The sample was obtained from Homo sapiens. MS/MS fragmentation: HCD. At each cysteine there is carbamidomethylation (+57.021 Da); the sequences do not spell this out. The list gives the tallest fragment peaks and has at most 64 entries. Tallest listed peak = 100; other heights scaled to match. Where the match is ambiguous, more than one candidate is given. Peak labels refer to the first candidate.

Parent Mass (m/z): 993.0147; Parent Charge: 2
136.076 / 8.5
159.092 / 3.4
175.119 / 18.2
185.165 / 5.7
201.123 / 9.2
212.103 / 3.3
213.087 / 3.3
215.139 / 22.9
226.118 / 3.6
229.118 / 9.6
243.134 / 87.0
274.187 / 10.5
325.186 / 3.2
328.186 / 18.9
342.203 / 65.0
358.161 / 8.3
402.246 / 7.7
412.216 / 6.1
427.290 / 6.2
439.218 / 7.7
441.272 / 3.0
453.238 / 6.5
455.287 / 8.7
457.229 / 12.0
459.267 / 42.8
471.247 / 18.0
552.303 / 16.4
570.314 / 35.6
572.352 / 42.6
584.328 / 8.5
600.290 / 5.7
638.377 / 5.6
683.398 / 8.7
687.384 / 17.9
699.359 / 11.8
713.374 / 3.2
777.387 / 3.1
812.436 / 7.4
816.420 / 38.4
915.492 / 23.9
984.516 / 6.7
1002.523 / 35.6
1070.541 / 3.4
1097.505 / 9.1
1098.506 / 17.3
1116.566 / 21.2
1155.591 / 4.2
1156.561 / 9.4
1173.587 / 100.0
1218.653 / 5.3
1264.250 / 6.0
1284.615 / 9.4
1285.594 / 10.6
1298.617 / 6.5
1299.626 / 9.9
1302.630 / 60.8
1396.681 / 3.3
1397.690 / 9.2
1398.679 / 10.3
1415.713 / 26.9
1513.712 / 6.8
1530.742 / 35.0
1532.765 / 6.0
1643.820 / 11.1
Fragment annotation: y1 (175.119), y2 (274.187), y3 (402.246), y4 (459.267), y5 (572.352), y6 (687.384), y7 (816.420), y8 (915.492), y9 (1002.523), y10 (1116.566), y11 (1173.587), y12 (1302.630), y13 (1415.713), y14 (1530.742), y15 (1643.820), b2 (243.134), b3 (342.203), b4 (455.287), b5 (570.314), b6 (683.398), b7 (812.436), b10 (1070.541), y11-NH3 (1156.561), y12-H2O (1284.615), y12-NH3 (1285.594), y13-NH3 (1398.679), y13-H2O(2+) (699.359), y14-NH3 (1513.712), b5-H2O (552.303), a2 (215.139), a4 (427.290), int. EV-CO (201.123), int. EV (229.118), int. VLD (328.186), int. DLE (358.161), int. VLDL (441.272), int. EVLD (457.229), int. LDLE (471.247)
Best candidate: LEVLDLEGNSVEDLGQVR, probability 99%
Modifications: none | Molecular formula: C84H141N23O32 | Precursor error: +1.8 ppm | Cleavages seen: 16 of 17 | Source protein: Leucine-rich repeat-containing protein 56 (LRRC56, Q8IYG6) | Residues: 162-179 | Species: Homo sapiens | Precursor neutral mass: 1984.015 Da | Stretches of unproven order: L1-E2